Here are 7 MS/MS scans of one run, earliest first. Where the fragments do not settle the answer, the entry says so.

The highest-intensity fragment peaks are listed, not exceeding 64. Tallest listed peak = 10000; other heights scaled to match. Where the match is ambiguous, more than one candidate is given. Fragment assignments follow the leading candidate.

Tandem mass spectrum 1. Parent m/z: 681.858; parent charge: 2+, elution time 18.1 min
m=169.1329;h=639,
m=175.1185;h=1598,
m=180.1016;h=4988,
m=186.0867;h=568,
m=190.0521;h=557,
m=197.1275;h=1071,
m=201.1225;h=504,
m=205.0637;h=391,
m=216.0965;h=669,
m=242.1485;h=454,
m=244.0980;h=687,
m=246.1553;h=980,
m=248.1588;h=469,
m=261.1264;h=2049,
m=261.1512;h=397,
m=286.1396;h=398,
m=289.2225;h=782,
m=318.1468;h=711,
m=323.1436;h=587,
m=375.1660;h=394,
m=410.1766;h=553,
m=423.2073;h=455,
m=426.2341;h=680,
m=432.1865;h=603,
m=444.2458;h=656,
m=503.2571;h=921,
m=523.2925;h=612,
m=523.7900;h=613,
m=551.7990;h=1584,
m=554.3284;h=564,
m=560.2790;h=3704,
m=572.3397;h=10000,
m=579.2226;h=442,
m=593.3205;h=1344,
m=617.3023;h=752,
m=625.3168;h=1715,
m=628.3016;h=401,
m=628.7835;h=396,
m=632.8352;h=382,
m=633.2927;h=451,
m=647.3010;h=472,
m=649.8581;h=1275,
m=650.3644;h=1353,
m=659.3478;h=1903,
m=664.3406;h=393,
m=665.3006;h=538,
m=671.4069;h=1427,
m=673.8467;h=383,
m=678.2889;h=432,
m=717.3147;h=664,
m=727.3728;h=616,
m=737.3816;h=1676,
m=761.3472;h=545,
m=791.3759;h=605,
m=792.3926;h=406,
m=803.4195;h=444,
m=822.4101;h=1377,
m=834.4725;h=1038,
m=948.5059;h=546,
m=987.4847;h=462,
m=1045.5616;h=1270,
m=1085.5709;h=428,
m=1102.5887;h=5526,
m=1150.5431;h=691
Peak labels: 572.3397 y5, 1102.5887 y10, 261.1264 b2, 625.3168 y11^2, 551.7990 y10^2, 671.4069 y6, 650.3644 precursor-CH4SO^2 isotope, 593.3205 y11-CH4SO^2, 649.8581 precursor-CH4SO^2, 1045.5616 y9, 197.1275 b2-CH4SO, 834.4725 y7, 289.2225 y2, 318.1468 b3, 426.2341 internal-PGEK[Methyl], 727.3728 b7-CH4SO, 523.7900 y9^2 isotope, 523.2925 y9^2, 791.3759 b7, 432.1865 internal-GPNY, 554.3284 y5-H2O, 948.5059 y8, 1085.5709 y10-NH3, 375.1660 internal-PNY, 205.0637 internal-M[Oxidation]G
Candidates, best first:
#1 IM[Oxidation]GPNYVPGEK[Methyl]K	80%
#2 IM[Oxidation]GPNYVPGEKK[Methyl]	5%

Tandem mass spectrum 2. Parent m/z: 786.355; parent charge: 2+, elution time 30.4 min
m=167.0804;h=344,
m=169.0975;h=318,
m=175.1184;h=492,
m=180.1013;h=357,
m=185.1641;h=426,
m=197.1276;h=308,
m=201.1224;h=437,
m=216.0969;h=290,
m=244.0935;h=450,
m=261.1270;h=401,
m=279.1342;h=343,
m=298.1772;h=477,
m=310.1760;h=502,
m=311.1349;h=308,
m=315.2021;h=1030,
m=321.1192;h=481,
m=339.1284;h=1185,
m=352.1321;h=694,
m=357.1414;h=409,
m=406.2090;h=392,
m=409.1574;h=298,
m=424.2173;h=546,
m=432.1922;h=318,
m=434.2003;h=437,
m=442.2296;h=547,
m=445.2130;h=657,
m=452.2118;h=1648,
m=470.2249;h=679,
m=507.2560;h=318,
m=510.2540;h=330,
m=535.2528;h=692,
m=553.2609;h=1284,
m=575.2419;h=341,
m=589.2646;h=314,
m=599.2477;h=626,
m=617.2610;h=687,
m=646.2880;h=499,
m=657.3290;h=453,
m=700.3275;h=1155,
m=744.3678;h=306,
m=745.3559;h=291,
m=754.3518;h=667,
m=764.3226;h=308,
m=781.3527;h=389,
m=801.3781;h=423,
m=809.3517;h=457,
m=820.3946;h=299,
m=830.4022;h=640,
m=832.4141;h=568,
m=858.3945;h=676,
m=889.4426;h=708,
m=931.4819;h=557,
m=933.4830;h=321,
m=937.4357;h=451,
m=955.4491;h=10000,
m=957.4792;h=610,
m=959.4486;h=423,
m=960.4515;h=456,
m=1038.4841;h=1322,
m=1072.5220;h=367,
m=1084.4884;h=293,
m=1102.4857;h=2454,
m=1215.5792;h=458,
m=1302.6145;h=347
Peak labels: 955.4491 y9, 1102.4857 y10, 452.2118 b5-H2O, 1038.4841 y10-CH4SO, 553.2609 b6-CH4SO, 339.1284 b4-H2O, 700.3275 y13^2, 617.2610 b6, 470.2249 b5, 858.3945 y8, 754.3518 precursor-CH4SO^2, 445.2130 internal-PSLM[Oxidation], 599.2477 b6-H2O, 442.2296 a5, 310.1760 y2, 298.1772 internal-PSL, 1215.5792 y11, 657.3290 y5, 937.4357 y9-H2O, 201.1224 internal-SL, 801.3781 y7, 357.1414 b4, 261.1270 internal-LM[Oxidation], 1302.6145 y12, 575.2419 internal-PGGSFE, 510.2540 y4, 589.2646 a6, 744.3678 y6, 1084.4884 y10-H2O
Candidates, best first:
#1 N[Deamidated]GPSLM[Oxidation]PGGSFEAYK	99%
Modified residues: deamidation on N1 and oxidation on M6
Stretches of unproven order: N1-G2, E12-A13, Y14-K15

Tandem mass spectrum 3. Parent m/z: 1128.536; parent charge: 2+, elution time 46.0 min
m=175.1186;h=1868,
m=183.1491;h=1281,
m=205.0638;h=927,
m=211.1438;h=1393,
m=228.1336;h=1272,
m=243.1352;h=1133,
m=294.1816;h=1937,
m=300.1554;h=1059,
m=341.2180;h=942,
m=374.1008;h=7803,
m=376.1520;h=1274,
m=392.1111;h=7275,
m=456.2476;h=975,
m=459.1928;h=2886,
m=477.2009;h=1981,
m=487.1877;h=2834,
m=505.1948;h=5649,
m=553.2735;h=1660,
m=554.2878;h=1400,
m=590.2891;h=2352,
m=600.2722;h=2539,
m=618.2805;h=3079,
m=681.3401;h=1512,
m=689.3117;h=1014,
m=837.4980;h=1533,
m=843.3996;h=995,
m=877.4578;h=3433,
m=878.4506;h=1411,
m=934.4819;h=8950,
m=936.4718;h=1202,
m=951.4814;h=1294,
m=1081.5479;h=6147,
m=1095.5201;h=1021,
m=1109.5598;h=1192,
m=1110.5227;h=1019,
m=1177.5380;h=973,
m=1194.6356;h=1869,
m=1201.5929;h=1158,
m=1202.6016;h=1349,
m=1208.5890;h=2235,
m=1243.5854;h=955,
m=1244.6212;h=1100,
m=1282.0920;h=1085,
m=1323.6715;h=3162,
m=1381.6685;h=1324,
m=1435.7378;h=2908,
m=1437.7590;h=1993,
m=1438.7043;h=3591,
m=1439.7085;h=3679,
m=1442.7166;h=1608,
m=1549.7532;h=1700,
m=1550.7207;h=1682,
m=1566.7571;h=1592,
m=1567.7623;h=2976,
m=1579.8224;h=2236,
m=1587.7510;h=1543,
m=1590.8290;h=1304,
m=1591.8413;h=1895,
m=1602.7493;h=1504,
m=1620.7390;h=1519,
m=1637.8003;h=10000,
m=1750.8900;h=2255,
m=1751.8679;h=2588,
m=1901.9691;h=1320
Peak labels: 1637.8003 y14, 934.4819 y8, 374.1008 b3-H2O, 392.1111 b3, 1081.5479 y9, 505.1948 b4, 1439.7085 y12 isotope, 1438.7043 y12, 877.4578 y7, 1323.6715 y11, 618.2805 b5, 1567.7623 y13 isotope, 487.1877 b4-H2O, 600.2722 b5-H2O, 590.2891 a5, 1750.8900 y15, 477.2009 a4, 294.1816 y2, 1194.6356 y10, 1549.7532 y13-NH3, 553.2735 y4, 1566.7571 y13, 681.3401 y5, 376.1520 internal-DM[Oxidation]L, 228.1336 internal-VQ, 243.1352 internal-EI, 689.3117 b6
Candidates, best first:
#1 EDM[Oxidation]LIAQDEIFGPVQC[Carbamidomethyl]VFK with an M+1 precursor	99%
Modified residues: oxidation on M3 and carbamidomethylation on C16
Stretches of unproven order: E1-M3, P13-V14, C16-V17, F18-K19

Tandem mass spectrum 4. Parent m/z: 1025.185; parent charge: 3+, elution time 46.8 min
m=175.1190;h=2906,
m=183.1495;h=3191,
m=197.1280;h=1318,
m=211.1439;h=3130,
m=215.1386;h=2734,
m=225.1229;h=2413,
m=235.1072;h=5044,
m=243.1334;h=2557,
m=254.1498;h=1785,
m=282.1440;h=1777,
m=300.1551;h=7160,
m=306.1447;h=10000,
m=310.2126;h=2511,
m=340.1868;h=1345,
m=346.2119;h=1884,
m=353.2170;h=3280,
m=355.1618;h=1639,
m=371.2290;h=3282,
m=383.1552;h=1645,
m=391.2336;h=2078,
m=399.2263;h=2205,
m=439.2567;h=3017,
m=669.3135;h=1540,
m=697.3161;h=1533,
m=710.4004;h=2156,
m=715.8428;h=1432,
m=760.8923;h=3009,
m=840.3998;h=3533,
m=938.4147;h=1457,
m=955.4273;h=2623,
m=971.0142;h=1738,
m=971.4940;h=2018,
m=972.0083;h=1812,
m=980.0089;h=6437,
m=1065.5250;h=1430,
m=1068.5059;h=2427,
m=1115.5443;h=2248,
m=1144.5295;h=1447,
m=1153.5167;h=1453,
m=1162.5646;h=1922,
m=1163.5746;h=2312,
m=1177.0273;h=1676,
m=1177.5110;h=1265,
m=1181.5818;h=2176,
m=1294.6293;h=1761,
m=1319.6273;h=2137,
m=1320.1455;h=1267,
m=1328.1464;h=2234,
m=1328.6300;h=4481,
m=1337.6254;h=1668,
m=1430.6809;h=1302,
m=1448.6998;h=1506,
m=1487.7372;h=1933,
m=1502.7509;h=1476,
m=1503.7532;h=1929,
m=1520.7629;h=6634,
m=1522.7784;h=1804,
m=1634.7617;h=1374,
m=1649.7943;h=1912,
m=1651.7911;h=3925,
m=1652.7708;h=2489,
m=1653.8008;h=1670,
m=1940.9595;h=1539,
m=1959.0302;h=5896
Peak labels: 306.1447 b3, 1520.7629 y13, 980.0089 y17^2, 1959.0302 y17, 235.1072 b2, 840.3998 y7, 183.1495 internal-PI-CO, 211.1439 internal-PI, 439.2567 internal-PIVE, 760.8923 y13^2, 175.1190 y1, 215.1386 internal-EI-CO, 955.4273 y8, 243.1334 internal-EI, 310.2126 internal-LVP, 1068.5059 y9, 225.1229 internal-EI-H2O, 1163.5746 y10-H2O, 1115.5443 b11, 1328.1464 y24^2, 399.2263 internal-LLDG, 1181.5818 y10, 1319.6273 y24-NH3^2, 971.4940 y17-NH3^2, 1503.7532 y13-NH3, 1649.7943 y14, 971.0142 y17-H2O^2, 383.1552 internal-DN[Ammonia-loss]GL, 1502.7509 y13-H2O, 938.4147 y8-NH3, 340.1868 internal-PEI, 197.1280 internal-VP
Candidates, best first:
#1 YAAISQDN[Ammonia-loss]GLVPIVEPEILLDGEHNIDR	25%
#2 YAAISQ[Ammonia-loss]DNGLVPIVEPEILLDGEHNIDR	10%

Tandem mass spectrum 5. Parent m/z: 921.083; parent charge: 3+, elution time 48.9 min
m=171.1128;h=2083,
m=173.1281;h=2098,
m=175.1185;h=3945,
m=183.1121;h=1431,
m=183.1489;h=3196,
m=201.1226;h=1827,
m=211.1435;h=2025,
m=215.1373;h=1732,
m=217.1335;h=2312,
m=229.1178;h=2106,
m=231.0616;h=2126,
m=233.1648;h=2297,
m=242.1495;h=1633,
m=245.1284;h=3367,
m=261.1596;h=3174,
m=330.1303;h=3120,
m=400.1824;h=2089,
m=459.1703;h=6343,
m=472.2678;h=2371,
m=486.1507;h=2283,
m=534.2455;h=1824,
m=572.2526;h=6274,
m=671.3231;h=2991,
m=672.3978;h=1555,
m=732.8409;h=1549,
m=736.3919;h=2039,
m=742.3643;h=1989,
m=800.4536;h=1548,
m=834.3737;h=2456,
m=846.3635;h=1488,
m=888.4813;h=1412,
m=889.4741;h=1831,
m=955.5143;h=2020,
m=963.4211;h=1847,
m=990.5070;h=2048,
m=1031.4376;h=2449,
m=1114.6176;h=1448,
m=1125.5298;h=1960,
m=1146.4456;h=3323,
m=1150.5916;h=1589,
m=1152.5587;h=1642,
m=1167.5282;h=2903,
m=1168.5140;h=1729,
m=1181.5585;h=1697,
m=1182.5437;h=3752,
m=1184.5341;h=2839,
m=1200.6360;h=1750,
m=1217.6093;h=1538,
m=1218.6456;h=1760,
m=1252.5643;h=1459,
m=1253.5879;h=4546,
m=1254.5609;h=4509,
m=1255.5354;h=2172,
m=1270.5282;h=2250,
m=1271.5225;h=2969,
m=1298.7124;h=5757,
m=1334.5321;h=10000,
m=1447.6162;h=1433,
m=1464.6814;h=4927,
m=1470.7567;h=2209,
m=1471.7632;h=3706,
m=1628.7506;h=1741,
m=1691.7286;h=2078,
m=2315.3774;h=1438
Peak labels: 1334.5321 y10, 459.1703 b4, 572.2526 b5, 1146.4456 y8, 330.1303 b3, 671.3231 b6, 1271.5225 y10-CH4SO isotope, 1031.4376 y7, 1270.5282 y10-CH4SO, 231.0616 b2, 400.1824 internal-AVND, 1691.7286 y13, 742.3643 b7, 846.3635 y13^2, 1447.6162 y11
Candidates, best first:
#1 DDVELVAVNDPFISTDYM[Dioxidation]TYM[Oxidation]FK	85%
Modified residues: dioxidation on M18 and oxidation on M21
Stretches of unproven order: V8-D10, P11-F12, S14-T15, Y17-K23

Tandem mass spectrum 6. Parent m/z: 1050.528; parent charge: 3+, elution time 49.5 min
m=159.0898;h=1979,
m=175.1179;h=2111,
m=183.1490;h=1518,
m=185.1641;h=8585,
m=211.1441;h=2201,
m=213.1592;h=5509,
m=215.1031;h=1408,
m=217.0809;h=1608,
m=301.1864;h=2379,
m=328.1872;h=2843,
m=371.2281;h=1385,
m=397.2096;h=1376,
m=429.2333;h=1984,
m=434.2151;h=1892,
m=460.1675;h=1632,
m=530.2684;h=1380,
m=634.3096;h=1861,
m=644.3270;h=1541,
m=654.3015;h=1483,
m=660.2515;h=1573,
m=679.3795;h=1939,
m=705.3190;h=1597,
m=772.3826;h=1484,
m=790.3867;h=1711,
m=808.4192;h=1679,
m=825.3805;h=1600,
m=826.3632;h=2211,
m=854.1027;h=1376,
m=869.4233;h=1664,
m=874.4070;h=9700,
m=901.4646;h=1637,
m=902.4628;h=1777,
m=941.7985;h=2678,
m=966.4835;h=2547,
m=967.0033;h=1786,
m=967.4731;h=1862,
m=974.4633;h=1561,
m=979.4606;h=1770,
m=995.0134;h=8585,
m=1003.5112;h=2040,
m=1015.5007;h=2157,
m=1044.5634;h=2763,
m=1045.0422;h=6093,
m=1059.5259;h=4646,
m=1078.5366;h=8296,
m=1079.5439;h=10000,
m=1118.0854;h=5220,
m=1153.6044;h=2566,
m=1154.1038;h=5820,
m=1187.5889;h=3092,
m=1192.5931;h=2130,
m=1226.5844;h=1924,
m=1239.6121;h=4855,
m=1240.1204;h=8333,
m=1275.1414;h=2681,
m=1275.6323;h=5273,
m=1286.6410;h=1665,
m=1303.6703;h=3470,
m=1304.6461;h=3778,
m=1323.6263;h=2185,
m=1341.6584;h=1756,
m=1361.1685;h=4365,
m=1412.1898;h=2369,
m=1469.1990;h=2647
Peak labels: 874.4070 y7, 185.1641 a2, 995.0134 y18^2, 1240.1204 y23^2 isotope, 1154.1038 y21^2 isotope, 213.1592 b2, 1275.6323 y24^2 isotope, 1118.0854 y20^2, 1239.6121 y23^2, 1059.5259 y9, 1361.1685 y26^2, 1303.6703 y25^2, 1187.5889 y10, 328.1872 b3, 1044.5634 y19^2, 1275.1414 y24^2, 1469.1990 y28^2, 1153.6044 y21^2, 826.3632 b9-H2O, 175.1179 y1, 429.2333 b4, 434.2151 y3, 1286.6410 y11, 217.0809 internal-DT, 654.3015 b7-H2O, 215.1031 internal-VD, 530.2684 y9^2
Candidates, best first:
#1 LVDTN[Deamidated]GAGDAFVGGFLSQLVQGKPVEDC[Carbamidomethyl]VR	75%
#2 LVDTNGAGDAFVGGFLSQLVQGKPVEDC[Carbamidomethyl]VR with an M+1 precursor	15%

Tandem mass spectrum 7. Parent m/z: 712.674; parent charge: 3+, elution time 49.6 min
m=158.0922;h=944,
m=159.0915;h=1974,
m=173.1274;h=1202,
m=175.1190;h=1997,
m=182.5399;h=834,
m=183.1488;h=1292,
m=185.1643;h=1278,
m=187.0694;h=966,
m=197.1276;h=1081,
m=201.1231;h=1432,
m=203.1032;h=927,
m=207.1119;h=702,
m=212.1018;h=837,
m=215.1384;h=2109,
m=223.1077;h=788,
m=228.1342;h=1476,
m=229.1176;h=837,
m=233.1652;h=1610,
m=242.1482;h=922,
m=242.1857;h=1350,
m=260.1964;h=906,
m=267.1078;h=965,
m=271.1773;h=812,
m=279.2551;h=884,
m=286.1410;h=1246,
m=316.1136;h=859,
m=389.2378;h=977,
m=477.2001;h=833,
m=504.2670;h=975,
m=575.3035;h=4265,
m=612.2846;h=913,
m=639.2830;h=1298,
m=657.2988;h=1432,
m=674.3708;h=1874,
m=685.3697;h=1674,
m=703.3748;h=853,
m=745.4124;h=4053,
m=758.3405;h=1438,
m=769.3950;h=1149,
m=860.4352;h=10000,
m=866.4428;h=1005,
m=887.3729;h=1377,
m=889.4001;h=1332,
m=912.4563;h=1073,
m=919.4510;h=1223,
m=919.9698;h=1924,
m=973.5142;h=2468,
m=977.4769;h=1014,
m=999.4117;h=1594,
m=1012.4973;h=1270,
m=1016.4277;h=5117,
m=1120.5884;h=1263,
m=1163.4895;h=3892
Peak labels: no ion series assigned
Candidates, best first: none found

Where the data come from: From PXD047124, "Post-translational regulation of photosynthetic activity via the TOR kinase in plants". The specimen is from Nicotiana benthamiana. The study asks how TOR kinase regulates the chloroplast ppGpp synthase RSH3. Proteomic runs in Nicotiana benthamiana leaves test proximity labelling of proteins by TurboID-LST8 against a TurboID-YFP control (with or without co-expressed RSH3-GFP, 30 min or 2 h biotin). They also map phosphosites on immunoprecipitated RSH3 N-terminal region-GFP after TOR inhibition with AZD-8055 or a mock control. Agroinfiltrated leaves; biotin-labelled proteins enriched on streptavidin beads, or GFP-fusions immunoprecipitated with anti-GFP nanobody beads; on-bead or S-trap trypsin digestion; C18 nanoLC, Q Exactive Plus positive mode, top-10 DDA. Sample conditions: material: leaf; treatment: biotin labelling; time: 30 min; extract: streptavidin enrichment of biotinylated proteins. Digestion protease: trypsin. MS2 fragmentation method: HCD.